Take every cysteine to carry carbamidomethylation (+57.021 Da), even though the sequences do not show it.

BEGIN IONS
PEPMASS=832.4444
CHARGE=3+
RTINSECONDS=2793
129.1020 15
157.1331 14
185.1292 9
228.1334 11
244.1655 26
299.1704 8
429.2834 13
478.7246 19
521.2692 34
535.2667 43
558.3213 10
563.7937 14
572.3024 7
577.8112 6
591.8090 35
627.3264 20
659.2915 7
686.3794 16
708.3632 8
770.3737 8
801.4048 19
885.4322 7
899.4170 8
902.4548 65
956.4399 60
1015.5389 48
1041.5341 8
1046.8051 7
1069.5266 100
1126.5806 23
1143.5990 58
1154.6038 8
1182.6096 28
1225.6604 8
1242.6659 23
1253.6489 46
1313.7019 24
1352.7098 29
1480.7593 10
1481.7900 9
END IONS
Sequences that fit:
* AIDARDAGEGLLAVQITDQEGKPK	0.99
Modifications: none | Chemical formula: C106H179N31O38 | Mass error: +3.5 ppm | Protein: Filamin-B (FLNB, O75369) | Order not fixed by the main ion series: A1-I2, D3-G8, G21-K22, P23-K24
Peaks accounted for: 1069.5266 b11; 902.4548 y8; 956.4399 b10; 1143.5990 y10; 1015.5389 y9; 1253.6489 b13; 535.2667 b11^2+; 591.8090 b12^2+; 1352.7098 b14; 1182.6096 b12; 244.1655 y2; 1313.7019 y12; 1126.5806 b22^2+; 1242.6659 y11; 627.3264 b13^2+; 801.4048 y7; 478.7246 b10^2+; 686.3794 y6; 129.1020 y1-H2O; 157.1331 a2; 563.7937 y10-NH3^2+; 429.2834 y4; 228.1334 internal-VQ; 1480.7593 b15; 558.3213 y5; 185.1292 b2; 1041.5341 a11; 299.1704 internal-AVQ; 770.3737 b8; 899.4170 b9; 572.3024 y10^2+; 885.4322 y8-NH3

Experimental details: This one is from Homo sapiens. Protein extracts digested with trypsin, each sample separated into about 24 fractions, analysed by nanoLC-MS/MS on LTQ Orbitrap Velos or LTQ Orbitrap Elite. Peptide fragmentation: HCD.